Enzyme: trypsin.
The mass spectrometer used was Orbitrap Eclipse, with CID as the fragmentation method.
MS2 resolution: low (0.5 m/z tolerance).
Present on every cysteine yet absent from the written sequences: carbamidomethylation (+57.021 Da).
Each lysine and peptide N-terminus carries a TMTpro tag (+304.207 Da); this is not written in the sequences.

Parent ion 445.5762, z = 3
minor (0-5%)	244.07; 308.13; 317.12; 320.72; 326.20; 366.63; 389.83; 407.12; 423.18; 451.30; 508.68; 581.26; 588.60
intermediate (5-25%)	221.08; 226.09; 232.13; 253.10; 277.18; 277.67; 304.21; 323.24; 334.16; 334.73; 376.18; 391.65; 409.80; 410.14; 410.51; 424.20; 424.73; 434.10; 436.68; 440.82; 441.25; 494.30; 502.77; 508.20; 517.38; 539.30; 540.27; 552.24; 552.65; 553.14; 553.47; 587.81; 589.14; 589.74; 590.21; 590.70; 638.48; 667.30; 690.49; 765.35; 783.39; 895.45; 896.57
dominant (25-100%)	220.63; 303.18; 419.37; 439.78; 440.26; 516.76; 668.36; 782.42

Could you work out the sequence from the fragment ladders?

With a charge of 3+, the precursor at m/z 445.5762 amounts to 1333.707 Da as a neutral molecule.

y series, read from the C-terminus, beginning at water plus a proton (19.018):
y2 232.13: +213.11 = a gap that fits G + R, or N + V (order open)
y3 303.18: +71.05 = A
y4 440.26: +137.08 = H
y6 667.30: +227.04 = a gap that fits A + R, or L/I + N, or Q + V (order open)
Subtracting the last y ion from MH+: 667.41 = an unassigned stretch

With a proton (1.007) as the starting point, the b ladder from the N-terminus reads:
b1 376.18: +375.17 = A with the terminal +304.21
b2 539.30: +163.12 = Y
b3 668.36: +129.06 = E
b4 782.42: +114.06 = N
b5 895.45: +113.03 = L/I

What the steps support is AYENLHA[213.11 Da]; they leave the rest open. Mass does not tell L from I, so L stands for either.

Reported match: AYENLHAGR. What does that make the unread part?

- GR: calculated 213.123, observed 213.11
The whole peptide comes to 1333.706 Da, against 1333.707 measured.

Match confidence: near certain, 99%
Labelled peaks: 232.13 (y(2)), 303.18 (y(3)), 440.26 (y(4)), 220.63 (y(4)++), 277.18 (y(5)++), 667.30 (y(6)), 334.16 (y(6)++), 376.18 (b(1)), 539.30 (b(2)), 668.36 (b(3)), 782.42 (b(4)), 391.65 (b(4)++), 895.45 (b(5)), 516.76 (b(6)++), 552.24 (b(7)++), 423.18 (y(4)-NH3), 765.35 (b(4)-NH3), 439.78 (precursor-H2O+++), 540.27 (b(2) isotope), 783.39 (b(4) isotope), 896.57 (b(5) isotope)